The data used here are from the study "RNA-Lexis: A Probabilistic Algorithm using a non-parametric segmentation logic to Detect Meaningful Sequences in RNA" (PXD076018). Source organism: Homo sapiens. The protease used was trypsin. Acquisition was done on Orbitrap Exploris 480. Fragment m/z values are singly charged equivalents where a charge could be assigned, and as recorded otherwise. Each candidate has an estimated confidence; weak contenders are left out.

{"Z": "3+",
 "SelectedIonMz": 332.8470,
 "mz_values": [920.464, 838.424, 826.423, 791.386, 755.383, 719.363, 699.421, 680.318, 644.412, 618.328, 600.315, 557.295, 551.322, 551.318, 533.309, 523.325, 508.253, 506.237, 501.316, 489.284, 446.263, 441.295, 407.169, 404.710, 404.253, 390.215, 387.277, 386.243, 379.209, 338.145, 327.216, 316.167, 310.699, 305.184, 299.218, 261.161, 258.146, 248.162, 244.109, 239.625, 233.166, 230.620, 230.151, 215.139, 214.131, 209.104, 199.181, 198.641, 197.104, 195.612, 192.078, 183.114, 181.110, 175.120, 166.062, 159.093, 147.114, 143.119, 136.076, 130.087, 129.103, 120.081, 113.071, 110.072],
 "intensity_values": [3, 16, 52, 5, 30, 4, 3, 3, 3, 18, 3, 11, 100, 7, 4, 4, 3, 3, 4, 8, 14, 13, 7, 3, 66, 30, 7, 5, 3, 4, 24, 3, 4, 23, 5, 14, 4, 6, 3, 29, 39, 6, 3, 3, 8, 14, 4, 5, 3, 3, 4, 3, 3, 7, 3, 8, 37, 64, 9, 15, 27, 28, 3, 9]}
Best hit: (cam)-LAHEVGWK
Confidence in the match: 0.80
Observed mass: 995.519 Da
Explained peaks: immonium H (110.072) | y1-18 (129.103) | y1-17 (130.087) | a1 (143.119) | y1 (147.114) | immonium W (159.093) | y3^2 (195.612) | y2-17 (316.167) | internal AHE (338.145) | b3 (379.209) | y3 (390.215) | y7-18^2 (404.710) | y4 (489.284) | b4 (508.253) | y5-18 (600.315) | y5 (618.328) | y6 (755.383) | y7 (826.423)